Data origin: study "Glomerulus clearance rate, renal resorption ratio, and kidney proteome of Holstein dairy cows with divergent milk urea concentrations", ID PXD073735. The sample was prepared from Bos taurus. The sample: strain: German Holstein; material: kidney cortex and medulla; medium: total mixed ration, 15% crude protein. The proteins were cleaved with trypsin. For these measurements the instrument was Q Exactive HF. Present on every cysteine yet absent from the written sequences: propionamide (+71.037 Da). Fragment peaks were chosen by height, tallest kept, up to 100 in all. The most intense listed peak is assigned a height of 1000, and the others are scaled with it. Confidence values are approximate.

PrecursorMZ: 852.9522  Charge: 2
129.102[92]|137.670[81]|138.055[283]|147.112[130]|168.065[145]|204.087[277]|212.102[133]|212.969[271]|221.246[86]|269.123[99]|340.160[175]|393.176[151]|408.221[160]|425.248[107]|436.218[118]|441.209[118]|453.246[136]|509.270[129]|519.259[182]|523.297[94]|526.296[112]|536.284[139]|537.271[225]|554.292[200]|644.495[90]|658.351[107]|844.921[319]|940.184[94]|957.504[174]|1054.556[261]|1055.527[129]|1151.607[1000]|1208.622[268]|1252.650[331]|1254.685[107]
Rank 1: GPNALTPPPTTPEWVK (near certain)
Modifications: none
Theoretical neutral mass: 1703.8883 Da
Share of listed intensity explained: 54%
Bonds covered: 8 of 15
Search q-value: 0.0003
Observed mass: 1703.890 Da
Peak assignments: y10 = 1151.607, y11 = 1252.650, y9 = 1054.556, b6-NH3 = 537.271, b6 = 554.292, b4 = 340.160, y8 = 957.504, b6-H2O = 536.284, b5 = 453.246, PN internal = 212.102, y1 = 147.112, b5-NH3 = 436.218, a6 = 526.296, y5 = 658.351, a5 = 425.248, b3 = 269.123, y1-H2O = 129.102